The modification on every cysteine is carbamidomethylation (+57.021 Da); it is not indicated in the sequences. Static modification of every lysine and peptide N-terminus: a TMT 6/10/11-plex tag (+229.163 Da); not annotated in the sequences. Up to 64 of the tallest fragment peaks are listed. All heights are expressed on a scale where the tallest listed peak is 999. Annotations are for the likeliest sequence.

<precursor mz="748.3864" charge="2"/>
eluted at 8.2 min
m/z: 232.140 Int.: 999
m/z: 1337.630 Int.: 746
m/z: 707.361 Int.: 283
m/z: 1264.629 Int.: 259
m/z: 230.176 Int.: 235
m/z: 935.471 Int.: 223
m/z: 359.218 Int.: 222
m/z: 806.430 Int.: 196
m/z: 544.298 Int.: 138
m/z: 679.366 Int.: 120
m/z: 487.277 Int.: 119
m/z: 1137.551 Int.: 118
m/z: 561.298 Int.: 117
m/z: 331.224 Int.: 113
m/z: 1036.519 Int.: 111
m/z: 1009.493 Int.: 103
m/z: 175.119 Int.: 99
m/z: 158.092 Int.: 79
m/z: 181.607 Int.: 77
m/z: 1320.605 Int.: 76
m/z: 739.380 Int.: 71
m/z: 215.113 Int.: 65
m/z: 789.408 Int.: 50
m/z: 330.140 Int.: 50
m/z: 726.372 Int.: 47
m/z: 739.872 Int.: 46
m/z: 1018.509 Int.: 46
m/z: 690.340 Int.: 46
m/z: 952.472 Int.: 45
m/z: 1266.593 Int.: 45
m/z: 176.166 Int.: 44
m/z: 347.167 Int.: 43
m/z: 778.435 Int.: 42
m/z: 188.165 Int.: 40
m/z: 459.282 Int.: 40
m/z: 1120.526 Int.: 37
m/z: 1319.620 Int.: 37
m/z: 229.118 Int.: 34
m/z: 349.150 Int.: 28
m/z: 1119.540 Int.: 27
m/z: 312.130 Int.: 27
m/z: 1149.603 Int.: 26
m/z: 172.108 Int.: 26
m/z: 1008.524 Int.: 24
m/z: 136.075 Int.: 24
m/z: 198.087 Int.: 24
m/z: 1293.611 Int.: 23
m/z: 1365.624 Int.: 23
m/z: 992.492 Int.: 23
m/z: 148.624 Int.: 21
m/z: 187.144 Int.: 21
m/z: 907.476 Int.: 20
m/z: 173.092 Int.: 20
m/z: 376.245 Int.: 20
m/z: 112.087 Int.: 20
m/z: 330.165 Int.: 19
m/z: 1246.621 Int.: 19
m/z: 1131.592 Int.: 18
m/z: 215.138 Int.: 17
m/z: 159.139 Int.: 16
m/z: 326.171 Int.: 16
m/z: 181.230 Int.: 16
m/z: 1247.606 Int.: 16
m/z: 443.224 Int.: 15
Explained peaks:
175.119 y_1 +R
232.140 y_2 +G
347.167 y_3 +D
561.298 y_5 +TL
690.340 y_6 +E
789.408 y_7 +V
952.472 y_8 +Y
1009.493 y_9 +G
1137.551 y_10 +Q
359.218 b_1 +E
487.277 b_2 +Q
544.298 b_3 +G
707.361 b_4 +Y
806.430 b_5 +V
935.471 b_6 +E
1036.519 b_7 +T
1149.603 b_8 +L
1264.629 b_9 +D
158.092 y_1-NH3
215.113 y_2-NH3
330.140 y_3-NH3
443.224 y_4-NH3
1119.540 y_10-H2O
1120.526 y_10-NH3
1018.509 b_7-H2O
1131.592 b_8-H2O
1246.621 b_9-H2O
1247.606 b_9-NH3
331.224 a_1
459.282 a_2
679.366 a_4
778.435 a_5
907.476 a_6
1008.524 a_7
739.380 parent-H2O++
739.872 parent-NH3++
187.144 int TL-CO
215.138 int TL
229.118 int VE
330.165 int VET
349.150 int QGY
112.087 Imm-R-NH3
136.075 Imm-Y
Peptide call: EQGYVETLDGR (almost certain)
Formula: C61[13C]4H103N16[15N]O23
Calculated monoisotopic mass: 1494.7517 Da
Precursor error: +4.4 ppm
Intensity explained: 72%
Backbone bonds with an ion: 10 of 10
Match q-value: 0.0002
Protein: DNA polymerase I (polA, P00582)
Neutral mass: 1494.758 Da
Residues whose order the peaks leave open: none

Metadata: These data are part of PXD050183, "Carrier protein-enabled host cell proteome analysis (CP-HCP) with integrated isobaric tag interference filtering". The specimen is from Escherichia coli. Sample conditions: strain: DH5-alpha; material: cell lysate digest; medium: LB broth. The proteins had been digested by trypsin. The fragmentation method was HCD, and the measurements were made on Orbitrap Fusion.